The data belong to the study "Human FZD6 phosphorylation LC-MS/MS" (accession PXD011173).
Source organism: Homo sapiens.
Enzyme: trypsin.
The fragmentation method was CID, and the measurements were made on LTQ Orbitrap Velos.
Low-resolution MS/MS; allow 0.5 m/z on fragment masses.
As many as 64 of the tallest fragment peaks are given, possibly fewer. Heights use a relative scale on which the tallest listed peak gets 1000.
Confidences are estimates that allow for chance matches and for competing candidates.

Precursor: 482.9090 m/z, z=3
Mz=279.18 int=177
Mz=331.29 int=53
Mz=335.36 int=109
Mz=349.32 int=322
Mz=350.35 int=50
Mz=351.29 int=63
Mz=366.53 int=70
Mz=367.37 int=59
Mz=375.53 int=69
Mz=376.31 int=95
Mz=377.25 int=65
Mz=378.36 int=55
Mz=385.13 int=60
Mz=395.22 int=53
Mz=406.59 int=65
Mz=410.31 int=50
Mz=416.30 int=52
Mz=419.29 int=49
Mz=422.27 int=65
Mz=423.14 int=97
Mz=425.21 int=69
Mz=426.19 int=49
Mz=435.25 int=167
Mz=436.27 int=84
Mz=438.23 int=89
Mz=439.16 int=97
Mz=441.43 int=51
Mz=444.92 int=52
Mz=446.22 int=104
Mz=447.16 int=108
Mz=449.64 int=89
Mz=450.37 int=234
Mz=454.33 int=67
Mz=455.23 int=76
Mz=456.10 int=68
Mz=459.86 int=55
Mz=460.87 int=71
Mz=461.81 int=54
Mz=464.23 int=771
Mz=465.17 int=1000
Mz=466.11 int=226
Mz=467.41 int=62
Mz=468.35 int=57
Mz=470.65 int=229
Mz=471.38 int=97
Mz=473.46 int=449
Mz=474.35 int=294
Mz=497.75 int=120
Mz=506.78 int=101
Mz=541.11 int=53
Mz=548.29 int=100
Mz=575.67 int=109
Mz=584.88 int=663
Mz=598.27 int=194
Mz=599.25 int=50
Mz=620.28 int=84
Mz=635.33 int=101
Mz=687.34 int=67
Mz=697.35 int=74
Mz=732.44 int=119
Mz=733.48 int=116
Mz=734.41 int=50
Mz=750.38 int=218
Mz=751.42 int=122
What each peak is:
y5 598.27
y6 697.35
y6++ 349.32
y8++ 450.37
y9++ 506.78
b4 435.25
b5 548.29
b7 750.38
y5 M+1 599.25
b7 M+1 751.42
Possible peptides: {"LASYLDSVHALEE": "less likely, 35%"}